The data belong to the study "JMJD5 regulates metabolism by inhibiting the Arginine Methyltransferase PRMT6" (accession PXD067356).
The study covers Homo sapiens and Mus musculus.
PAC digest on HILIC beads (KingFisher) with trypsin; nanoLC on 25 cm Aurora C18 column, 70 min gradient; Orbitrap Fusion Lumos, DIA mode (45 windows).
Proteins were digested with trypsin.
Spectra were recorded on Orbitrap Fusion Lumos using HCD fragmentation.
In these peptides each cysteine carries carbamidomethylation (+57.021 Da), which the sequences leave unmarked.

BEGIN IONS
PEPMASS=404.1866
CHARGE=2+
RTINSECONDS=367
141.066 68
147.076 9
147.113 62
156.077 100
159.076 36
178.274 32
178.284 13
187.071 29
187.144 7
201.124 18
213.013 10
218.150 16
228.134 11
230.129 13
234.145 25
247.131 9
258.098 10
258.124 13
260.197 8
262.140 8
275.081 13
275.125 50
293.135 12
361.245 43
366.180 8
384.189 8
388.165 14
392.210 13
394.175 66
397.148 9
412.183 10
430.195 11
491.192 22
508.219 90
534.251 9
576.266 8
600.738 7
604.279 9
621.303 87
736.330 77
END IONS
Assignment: ADLNCSK (prob. 99%)
Modified residues: only the fixed ones
Elemental formula: C31H54N10O13S
Calculated monoisotopic mass: 806.3593 Da
Mass error: -0.7 ppm
Protein match: ORC ubiquitin ligase 1 (OBI1, Q5W0B1)
Position in protein: 334-340
Assignments: y1 at 147.113; y2 at 234.145; y3 at 394.175; y4 at 508.219; y5 at 621.303; y6 at 736.330; b2 at 187.071; y4-NH3 at 491.192; y5-NH3 at 604.279; a2 at 159.076; internal-LN at 228.134; internal-NC at 275.081; internal-LNC at 388.165